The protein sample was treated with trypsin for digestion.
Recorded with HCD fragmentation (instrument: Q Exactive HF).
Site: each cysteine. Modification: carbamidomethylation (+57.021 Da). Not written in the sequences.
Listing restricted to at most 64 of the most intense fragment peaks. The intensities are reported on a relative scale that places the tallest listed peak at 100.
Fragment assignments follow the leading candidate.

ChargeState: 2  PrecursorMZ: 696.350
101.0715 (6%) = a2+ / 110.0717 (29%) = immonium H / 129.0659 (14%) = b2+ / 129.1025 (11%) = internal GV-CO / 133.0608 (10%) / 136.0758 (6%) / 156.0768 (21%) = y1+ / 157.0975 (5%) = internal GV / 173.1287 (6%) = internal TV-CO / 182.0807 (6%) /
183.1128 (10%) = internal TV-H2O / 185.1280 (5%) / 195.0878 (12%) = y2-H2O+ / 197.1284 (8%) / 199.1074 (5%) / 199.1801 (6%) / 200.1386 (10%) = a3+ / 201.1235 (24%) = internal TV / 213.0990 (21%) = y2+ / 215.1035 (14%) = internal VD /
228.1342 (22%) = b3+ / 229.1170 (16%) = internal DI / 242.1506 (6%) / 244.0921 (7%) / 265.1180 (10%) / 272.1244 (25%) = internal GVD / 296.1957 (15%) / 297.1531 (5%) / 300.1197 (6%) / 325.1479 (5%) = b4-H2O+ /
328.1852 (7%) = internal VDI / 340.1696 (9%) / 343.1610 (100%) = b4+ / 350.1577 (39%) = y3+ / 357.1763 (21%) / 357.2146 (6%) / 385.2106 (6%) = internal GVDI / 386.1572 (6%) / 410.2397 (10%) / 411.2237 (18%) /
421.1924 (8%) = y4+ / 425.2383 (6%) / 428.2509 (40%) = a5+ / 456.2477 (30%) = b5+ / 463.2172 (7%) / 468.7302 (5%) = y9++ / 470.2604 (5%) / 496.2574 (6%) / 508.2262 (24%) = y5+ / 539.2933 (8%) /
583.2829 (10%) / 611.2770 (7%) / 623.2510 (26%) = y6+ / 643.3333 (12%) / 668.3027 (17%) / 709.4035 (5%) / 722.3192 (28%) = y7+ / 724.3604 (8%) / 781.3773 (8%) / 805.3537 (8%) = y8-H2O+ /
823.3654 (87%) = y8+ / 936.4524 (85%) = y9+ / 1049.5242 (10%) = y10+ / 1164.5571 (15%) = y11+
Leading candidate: AGVDIITVDSAHGH, confident, 99%
Chemical formula: C59H94N18O21; Calculated monoisotopic mass: 1390.6841 Da; Share of listed intensity explained: 74%; Cleavages seen: 12 of 13; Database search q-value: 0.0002; Peptide ends: one end was not made by the enzyme